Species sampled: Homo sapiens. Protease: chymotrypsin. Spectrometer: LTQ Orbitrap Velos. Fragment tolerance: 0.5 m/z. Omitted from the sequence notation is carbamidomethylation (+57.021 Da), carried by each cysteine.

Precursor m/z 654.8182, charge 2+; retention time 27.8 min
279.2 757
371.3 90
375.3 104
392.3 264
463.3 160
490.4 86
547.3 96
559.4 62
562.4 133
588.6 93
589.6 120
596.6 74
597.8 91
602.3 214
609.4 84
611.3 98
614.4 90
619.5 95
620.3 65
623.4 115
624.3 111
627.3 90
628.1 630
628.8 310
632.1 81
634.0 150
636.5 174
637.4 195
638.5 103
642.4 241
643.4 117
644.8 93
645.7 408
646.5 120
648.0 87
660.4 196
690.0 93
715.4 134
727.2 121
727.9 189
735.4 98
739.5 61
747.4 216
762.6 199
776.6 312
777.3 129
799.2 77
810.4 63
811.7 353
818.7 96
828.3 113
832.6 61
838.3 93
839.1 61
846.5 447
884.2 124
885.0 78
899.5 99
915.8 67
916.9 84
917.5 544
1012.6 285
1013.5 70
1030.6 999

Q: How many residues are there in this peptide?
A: A total of 12 residues.

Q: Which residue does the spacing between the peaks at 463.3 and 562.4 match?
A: Between the peaks lies a gap of 99.1, matching valine (V), for which the residue mass is 99.1.

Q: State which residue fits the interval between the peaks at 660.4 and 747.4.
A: That is a gap of 87.0, so it matches serine (S) (residue mass 87.0).

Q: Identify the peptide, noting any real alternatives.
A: SNEDTLSVALPY
Match confidence: confident, 99%

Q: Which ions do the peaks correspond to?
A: b10 at 1030.6; y2 at 279.2; b9 at 917.5; b8 at 846.5; prec-18^2+ at 645.7; b10-18 at 1012.6; y3 at 392.3; b6-18 at 642.4; b7 at 747.4; y7 at 762.6; b6 at 660.4; y4 at 463.3; y5 at 562.4; b6-18 13C at 643.4; b9-18 at 899.5; b5 at 547.3

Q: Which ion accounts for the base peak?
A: m/z 1030.6 is assigned as b10, that is, the first 10 residues (SNEDTLSVAL), charge 1+.

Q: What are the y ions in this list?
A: y2, y3, y4, y5 and y7.

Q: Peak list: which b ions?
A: b5, b6, b7, b8, b9 and b10.